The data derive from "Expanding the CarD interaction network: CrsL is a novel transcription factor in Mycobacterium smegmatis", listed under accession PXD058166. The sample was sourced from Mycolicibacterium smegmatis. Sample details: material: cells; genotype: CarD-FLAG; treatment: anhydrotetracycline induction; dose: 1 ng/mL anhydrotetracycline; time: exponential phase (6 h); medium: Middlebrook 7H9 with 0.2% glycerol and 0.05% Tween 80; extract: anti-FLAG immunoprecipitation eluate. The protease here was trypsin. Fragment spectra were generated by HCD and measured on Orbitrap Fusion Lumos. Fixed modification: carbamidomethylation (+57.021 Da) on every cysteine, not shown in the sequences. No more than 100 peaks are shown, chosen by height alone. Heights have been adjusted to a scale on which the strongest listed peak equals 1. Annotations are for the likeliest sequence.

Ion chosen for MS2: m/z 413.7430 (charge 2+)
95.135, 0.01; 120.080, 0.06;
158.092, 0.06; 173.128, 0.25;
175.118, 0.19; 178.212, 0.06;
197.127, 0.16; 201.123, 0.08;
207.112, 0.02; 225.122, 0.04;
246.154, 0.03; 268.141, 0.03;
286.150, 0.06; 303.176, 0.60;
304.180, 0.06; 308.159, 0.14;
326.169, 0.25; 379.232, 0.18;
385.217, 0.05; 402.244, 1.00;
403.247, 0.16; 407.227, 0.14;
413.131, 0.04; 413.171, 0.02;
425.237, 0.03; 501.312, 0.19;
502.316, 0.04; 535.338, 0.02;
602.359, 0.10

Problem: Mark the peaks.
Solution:
175.12: y1
246.15: y2
303.18: y3
402.24: y4
501.31: y5
602.36: y6
225.12: b2
326.17: b3
425.24: b4
158.09: y1-NH3
286.15: y3-NH3
385.22: y4-NH3
207.11: b2-H2O
308.16: b3-H2O
407.23: b4-H2O
197.13: a2
173.13: int(TV-CO)
201.12: int(TV)
304.18: y3 M+1
403.25: y4 M+1
502.32: y5 M+1

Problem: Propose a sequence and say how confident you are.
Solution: [Gln->pyro-Glu]-QITVVGAR [99%]

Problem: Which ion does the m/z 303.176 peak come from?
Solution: The peak at m/z 303.176 is assigned to y3, which represents the last 3 residues (GAR), charge 1+.

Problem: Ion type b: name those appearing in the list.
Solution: b2, b3 and b4.